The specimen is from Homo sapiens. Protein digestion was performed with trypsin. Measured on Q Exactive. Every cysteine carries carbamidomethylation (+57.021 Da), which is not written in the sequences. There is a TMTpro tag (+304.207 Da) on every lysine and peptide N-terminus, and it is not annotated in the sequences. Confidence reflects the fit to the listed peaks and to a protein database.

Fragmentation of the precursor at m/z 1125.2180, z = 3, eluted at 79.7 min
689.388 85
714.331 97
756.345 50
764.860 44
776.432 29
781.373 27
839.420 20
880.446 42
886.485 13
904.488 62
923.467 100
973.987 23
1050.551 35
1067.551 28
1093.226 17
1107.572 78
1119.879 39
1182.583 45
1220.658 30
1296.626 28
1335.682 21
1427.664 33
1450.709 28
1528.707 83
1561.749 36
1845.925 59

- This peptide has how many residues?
  The peptide is 27 residues long.

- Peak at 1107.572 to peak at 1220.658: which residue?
  The step is 113.086; leucine or isoleucine (L/I) has residue mass 113.084 and matches it.

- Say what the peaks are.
  * 880.446 = y6+
* 1050.551 = y8+
* 1107.572 = y9+
* 1220.658 = y10+
* 1335.682 = y11+
* 1450.709 = y12+
* 839.420 = y14++
* 1845.925 = y16+
* 923.467 = y16++
* 973.987 = y17++
* 776.432 = b5+
* 904.488 = b6+
* 1067.551 = b7+
* 1182.583 = b8+
* 1296.626 = b9+
* 1427.664 = b10+
* 1528.707 = b11+
* 1561.749 = y13-NH3+
* 781.373 = y13-NH3++
* 886.485 = b6-H2O+

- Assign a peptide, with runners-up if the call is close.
  GPVMSQYDNMTPAVQDDLGGIY[Phospho]VIHLR (firm, 99%)

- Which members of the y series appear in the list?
  y6, y8, y9, y10, y11, y12, y14, y16 and y17.

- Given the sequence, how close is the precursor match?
  Since the calculated m/z is 1125.2142, the error works out to +3.4 ppm.

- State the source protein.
  Rho GTPase-activating protein 32 (ARHGAP32, A7KAX9), residues 1767 to 1793.

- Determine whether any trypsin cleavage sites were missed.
  No site was missed.